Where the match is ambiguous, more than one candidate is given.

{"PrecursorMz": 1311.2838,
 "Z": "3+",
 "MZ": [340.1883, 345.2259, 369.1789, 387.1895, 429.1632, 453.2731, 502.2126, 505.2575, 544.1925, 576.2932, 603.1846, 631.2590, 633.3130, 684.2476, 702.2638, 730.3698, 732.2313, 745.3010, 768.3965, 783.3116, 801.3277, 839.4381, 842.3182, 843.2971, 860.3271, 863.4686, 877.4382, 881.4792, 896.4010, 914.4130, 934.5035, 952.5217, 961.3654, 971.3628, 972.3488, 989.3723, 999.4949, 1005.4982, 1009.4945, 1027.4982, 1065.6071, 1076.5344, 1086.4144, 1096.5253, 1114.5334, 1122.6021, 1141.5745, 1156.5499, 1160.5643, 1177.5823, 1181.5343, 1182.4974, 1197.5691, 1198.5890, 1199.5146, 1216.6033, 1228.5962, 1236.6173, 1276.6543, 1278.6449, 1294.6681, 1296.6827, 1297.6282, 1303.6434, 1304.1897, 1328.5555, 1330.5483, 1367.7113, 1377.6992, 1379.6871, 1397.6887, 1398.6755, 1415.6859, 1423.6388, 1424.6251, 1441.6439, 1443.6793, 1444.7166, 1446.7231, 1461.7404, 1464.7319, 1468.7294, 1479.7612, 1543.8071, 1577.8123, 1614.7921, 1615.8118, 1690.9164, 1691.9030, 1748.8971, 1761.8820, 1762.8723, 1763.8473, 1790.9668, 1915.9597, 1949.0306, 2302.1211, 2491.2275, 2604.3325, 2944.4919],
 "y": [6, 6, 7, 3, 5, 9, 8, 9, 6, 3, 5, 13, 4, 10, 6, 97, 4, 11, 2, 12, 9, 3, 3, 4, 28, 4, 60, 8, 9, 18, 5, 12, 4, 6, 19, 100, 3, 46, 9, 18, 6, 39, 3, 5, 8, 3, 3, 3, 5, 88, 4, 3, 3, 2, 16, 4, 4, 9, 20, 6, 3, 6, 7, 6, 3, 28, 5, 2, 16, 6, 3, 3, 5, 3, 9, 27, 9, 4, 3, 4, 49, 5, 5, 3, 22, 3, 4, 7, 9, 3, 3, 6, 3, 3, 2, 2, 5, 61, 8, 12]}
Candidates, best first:
- [+57.0215]-VTEDENDEPIEIPSEDDGTVLLSTVTAQFPGAC[+57.0215]GLR (confidence 45%)
- VTE[+57.0215]DENDEPIEIPSEDDGTVLLSTVTAQFPGAC[+57.0215]GLR (confidence 20%)
- something else (confidence 35%)
Measured neutral mass: 3930.830 Da
Peak identities, taking the likeliest candidate:
340.1883 → int(EPI)
345.2259 → y3
369.1789 → b3-H2O
387.1895 → b3
429.1632 → int(PSED)
453.2731 → int(PIEI)
502.2126 → b4
505.2575 → y4
544.1925 → int(PSEDD)
576.2932 → y5
631.2590 → b5
633.3130 → y6
730.3698 → y7
745.3010 → b6
842.3182 → b7-H2O
843.2971 → b7-NH3
860.3271 → b7
877.4382 → y8
971.3628 → b8-H2O
972.3488 → b8-NH3
989.3723 → b8
1005.4982 → y9
1076.5344 → y10
1086.4144 → b9
1160.5643 → y11-NH3
1177.5823 → y11
1182.4974 → b10-NH3
1199.5146 → b10
1276.6543 → y12
1328.5555 → b11
1377.6992 → y13
1423.6388 → b12-H2O
1424.6251 → b12-NH3
1441.6439 → b12
1446.7231 → y14-H2O
1464.7319 → y14
1577.8123 → y15
1690.9164 → y16
2491.2275 → y24
2604.3325 → y25

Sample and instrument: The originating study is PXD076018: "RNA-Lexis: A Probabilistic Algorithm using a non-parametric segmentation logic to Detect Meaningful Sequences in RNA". Biological source: Homo sapiens. The proteins underwent trypsin digestion. Measurements were performed with Orbitrap Exploris 480 as the instrument. Fragments with a clear isotope pattern were recalculated as singly charged ions.